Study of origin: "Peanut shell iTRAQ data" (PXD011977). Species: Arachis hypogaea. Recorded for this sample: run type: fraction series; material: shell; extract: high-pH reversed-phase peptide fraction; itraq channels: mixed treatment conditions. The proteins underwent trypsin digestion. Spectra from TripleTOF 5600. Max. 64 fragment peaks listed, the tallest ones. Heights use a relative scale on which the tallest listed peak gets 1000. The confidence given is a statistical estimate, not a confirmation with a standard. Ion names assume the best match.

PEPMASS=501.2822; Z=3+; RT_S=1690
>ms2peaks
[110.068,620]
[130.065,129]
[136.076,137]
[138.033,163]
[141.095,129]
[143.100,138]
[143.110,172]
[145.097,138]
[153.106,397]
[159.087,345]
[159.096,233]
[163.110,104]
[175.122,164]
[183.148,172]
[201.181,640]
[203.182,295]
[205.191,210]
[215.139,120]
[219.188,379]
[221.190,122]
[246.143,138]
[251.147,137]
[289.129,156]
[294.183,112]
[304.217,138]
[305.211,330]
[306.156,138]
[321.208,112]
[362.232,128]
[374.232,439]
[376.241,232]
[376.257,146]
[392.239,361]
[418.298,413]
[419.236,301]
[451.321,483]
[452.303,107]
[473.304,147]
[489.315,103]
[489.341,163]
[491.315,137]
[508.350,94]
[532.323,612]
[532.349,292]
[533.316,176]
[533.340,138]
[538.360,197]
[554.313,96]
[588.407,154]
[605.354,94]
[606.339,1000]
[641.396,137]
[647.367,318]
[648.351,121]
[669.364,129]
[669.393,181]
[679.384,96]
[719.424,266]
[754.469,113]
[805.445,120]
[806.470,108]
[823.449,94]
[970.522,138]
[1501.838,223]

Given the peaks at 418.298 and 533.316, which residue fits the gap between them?
Observed difference: 115.018. Matching residue: aspartate (D). Residue mass: 115.027.

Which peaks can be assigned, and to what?
175.122 -> y1; 289.129 -> y2-NH3; 305.211 -> whole tag; 306.156 -> y2; 418.298 -> b1; 419.236 -> y3; 532.323 -> y4; 533.316 -> b2; 647.367 -> b3; 669.393 -> y5; 970.522 -> b5

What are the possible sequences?
[iTRAQ8plex]-IDNWHILMR
Confidence in the match: 0.99